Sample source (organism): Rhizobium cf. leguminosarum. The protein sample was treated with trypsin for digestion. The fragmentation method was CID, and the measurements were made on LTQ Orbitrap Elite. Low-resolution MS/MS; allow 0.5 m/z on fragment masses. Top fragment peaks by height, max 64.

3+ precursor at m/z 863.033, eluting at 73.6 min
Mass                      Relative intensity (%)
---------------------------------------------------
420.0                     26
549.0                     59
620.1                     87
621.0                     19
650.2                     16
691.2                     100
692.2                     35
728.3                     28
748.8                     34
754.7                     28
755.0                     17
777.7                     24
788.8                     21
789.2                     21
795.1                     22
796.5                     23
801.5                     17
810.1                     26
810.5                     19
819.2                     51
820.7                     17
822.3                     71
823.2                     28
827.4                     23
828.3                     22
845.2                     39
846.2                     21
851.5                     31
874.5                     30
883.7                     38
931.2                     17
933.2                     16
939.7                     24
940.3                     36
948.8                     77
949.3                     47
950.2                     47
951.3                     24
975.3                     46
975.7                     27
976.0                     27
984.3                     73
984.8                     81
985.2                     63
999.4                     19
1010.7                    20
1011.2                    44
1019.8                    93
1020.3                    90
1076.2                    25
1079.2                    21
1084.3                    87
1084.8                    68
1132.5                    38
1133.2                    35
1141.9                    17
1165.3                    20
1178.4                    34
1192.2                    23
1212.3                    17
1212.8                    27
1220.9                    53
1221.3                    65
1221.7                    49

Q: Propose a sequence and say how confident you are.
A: {"GFTQDDAHIFC[Carbamidomethyl]TDEQMAAEC[Carbamidomethyl]LK": 0.99}

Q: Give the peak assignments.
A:
y3: 420.0
y4 or b5: 549.0
y5: 620.1
y5 isotope: 621.0
y6: 691.2
y6 isotope: 692.2
y12^2: 728.3
b13^2: 754.7
y20^3: 795.1
y13^2: 801.5
b14^2: 819.2
y7: 822.3
y7 isotope: 823.2
b15^2: 883.7
b16-H2O^2: 939.7
b16^2: 948.8
y8: 950.2
y8 isotope: 951.3
b17^2: 984.8
b18-H2O^2 or y17-H2O^2: 1010.7
y17^2 or b18^2: 1019.8
y9: 1079.2
b19^2: 1084.3
y19^2: 1141.9
y20^2: 1192.2
b21^2: 1221.3

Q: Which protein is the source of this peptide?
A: Threonine--tRNA ligase (thrS, B5ZQK2, Rhizobium leguminosarum), residues 391 to 412; it is shared, with other genes numbering 1.

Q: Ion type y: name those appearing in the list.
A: y3, y5, y6, y7, y8, y9, y12, y13, y19 and y20.